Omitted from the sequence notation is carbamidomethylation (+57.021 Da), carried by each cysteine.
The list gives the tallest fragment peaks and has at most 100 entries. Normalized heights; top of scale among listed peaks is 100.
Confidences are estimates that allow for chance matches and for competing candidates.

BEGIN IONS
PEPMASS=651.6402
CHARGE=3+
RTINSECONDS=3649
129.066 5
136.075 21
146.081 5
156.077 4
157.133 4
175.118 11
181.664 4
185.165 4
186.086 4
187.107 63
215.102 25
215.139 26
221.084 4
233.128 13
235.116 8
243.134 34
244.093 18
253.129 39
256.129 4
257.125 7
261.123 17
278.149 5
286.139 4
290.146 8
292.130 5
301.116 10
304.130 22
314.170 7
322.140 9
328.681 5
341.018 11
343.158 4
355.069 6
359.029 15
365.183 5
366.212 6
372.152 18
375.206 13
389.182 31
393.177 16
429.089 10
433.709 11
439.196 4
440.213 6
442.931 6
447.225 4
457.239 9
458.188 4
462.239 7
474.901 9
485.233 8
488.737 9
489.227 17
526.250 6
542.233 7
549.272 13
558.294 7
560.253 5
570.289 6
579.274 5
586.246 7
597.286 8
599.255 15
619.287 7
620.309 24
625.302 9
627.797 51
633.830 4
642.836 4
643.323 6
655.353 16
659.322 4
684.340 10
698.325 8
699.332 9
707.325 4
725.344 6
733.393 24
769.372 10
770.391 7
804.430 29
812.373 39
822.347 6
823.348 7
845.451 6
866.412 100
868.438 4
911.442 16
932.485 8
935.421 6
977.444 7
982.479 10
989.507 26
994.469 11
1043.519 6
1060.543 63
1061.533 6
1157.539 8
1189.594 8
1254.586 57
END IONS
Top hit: DVAGDQIPYQPAVGHDDR - very strong
Mods: none | Chemical formula: C83H125N25O30 | Calculated monoisotopic mass: 1951.9024 Da | Precursor mass error: -1.9 ppm | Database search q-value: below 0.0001 | Taxon: Mycobacterium tuberculosis | Measured neutral mass: 1951.899 Da | Stretches of unproven order: D1-V2, P11-A12, H15-D16
Identified fragments:
- 866.412: y8
- 187.107: a2
- 1254.586: y11
- 627.797: y11++
- 389.182: int PYQ
- 215.102: b2
- 136.075: imm Y
- 244.093: int AGD
- 372.152: int AGDQ
- 489.227: y9-NH3++
- 599.255: y5
- 433.709: y8++
- 175.118: y1
- 994.469: y9
- 301.116: int GDQ
- 684.340: y12++
- 488.737: y9-H2O++
- 699.332: b7
- 290.146: y2
- 698.325: y6
- 1157.539: y10
- 619.287: y11-NH3++
- 586.246: b6
- 542.233: y4
- 977.444: y9-NH3
- 579.274: y10++
- 343.158: b4
- 286.139: b3
- 458.188: b5
Likely co-fragmented peptide: LEAGQALASSPMK, charge 2, m/z 651.84; its peaks: b2 243.134, b3 314.170, y3 375.206, y4 462.239, y5 549.272, b6 570.289, y6 620.309, y7 733.393, y8 804.430, y9 932.485, y10 989.507, y11 1060.543, y12 1189.594

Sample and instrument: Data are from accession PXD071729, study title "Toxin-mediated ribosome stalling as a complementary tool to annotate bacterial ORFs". Material from Mycobacterium tuberculosis H37Rv was analysed. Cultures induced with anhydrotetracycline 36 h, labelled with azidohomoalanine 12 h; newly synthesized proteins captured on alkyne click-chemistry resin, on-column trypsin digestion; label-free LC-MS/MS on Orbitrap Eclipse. Proteins were digested with trypsin. The spectra were recorded on Orbitrap Eclipse.